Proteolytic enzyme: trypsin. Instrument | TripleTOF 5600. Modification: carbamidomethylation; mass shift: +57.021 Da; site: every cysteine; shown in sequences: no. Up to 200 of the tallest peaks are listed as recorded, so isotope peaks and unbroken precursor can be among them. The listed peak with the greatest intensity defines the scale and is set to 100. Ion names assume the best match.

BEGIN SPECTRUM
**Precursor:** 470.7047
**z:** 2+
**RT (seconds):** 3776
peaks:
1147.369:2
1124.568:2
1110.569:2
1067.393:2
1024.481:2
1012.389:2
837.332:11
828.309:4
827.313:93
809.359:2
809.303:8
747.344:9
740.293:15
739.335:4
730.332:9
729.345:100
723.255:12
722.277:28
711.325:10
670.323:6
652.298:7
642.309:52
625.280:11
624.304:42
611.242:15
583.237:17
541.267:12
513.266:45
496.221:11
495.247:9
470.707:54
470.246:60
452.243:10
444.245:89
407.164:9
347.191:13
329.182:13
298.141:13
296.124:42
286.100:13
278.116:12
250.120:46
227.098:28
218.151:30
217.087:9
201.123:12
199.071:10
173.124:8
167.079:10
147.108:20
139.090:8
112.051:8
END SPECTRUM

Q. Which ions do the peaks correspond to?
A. 201.123 is b2, 218.151 is y2, 298.141 is internal PEA, 329.182 is y3-H2O, 347.191 is y3, 444.245 is y4, 470.707 is parent++, 513.266 is y5-H3PO4, 611.242 is y5, 625.280 is b6-H3PO4, 642.309 is y6-H3PO4, 722.277 is y6-H2O, 723.255 is b6, 729.345 is y7-H3PO4, 740.293 is y6, 809.303 is y7-H2O, 827.313 is y7, 828.309 is y7 iso1

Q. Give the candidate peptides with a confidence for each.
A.
1. LSES[Phospho]PEAK (prob. 99%)

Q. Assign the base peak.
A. The annotation at m/z 729.345 is y7-H3PO4, which stands for the last 7 residues (SESPEAK), charge 1+ after loss of phosphoric acid.

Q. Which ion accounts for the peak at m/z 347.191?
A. That peak, m/z 347.191, is y3: the last 3 residues (EAK), charge 1+.

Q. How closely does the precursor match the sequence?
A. Against the calculated m/z of 470.7048, the error is -0.2 ppm.